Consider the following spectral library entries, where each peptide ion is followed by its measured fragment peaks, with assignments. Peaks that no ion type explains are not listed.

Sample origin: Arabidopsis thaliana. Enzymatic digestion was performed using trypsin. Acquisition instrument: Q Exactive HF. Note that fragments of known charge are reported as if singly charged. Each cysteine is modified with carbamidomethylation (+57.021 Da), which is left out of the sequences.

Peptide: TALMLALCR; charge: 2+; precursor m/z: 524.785
- 74.061 ... 61 a1
- 86.097 ... 999 imm. L/I
- 145.097 ... 407 a2
- 157.134 ... 66 int(AL-CO)
- 173.092 ... 772 b2
- 175.119 ... 183 y1
- 185.128 ... 80 int(AL)
- 217.137 ... 222 int(LM-CO)
- 245.131 ... 134 int(LM)
- 286.176 ... 466 b3
- 318.122 ... 58 y2-NH3
- 335.150 ... 68 y2
- 417.220 ... 60 b4
- 448.232 ... 155 y3
- 519.271 ... 554 y4
- 632.355 ... 808 y5
- 763.396 ... 704 y6
- 876.479 ... 380 y7
Assignment confidence: 99%

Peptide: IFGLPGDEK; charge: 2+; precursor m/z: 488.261
- 70.066 ... 71 imm. P
- 84.082 ... 34 imm. K-NH3
- 86.097 ... 999 imm. L/I
- 120.081 ... 368 imm. F
- 129.102 ... 81 y1-H2O
- 130.086 ... 21 y1-NH3
- 143.118 ... 27 int(GL-CO)
- 147.113 ... 55 y1
- 171.112 ... 13 int(GL)
- 205.097 ... 35 int(FG)
- 233.165 ... 626 a2
- 258.145 ... 56 y2-H2O
- 261.160 ... 198 b2
- 270.109 ... 59 int(PGD)
- 276.155 ... 87 y2
- 318.181 ... 331 b3
- 399.151 ... 83 int(PGDE)
- 527.247 ... 58 y5-H2O
- 545.257 ... 814 y5
- 658.336 ... 26 y6
- 715.362 ... 479 y7
- 862.430 ... 235 y8
Assignment confidence: 99%

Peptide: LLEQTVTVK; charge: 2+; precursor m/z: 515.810
- 72.081 ... 83 imm. V
- 84.081 ... 30 imm. K-NH3
- 86.097 ... 859 imm. L/I
- 101.072 ... 38 imm. Q
- 102.055 ... 26 imm. E
- 129.102 ... 73 y1-H2O
- 130.086 ... 65 y1-NH3
- 147.113 ... 157 y1
- 173.128 ... 51 int(TV-CO)
- 199.180 ... 999 a2
- 201.121 ... 47 int(TV)
- 215.139 ... 48 y4-NH3^2+
- 227.175 ... 359 b2
- 240.098 ... 33 int(EQ-H2O)
- 243.134 ... 57 int(LE)
- 246.182 ... 69 y2
- 258.110 ... 24 int(EQ)
- 347.229 ... 185 y3
- 446.296 ... 62 y4
- 547.344 ... 128 y5
- 657.393 ... 28 y6-H2O
- 658.376 ... 44 y6-NH3
- 675.405 ... 194 y6
- 786.433 ... 130 y7-H2O
- 804.446 ... 763 y7
- 917.530 ... 221 y8
Assignment confidence: 99%

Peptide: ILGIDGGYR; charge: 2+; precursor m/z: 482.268
- 143.117 ... 38 int(LG-CO)
- 171.113 ... 22 int(LG)
- 175.119 ... 59 y1
- 199.181 ... 562 a2
- 227.175 ... 200 b2
- 284.197 ... 107 b3
- 425.724 ... 33 y8^2+
- 452.225 ... 172 y4
- 567.251 ... 217 y5
- 680.334 ... 55 y6
- 737.358 ... 999 y7
- 850.441 ... 210 y8
Assignment confidence: 99%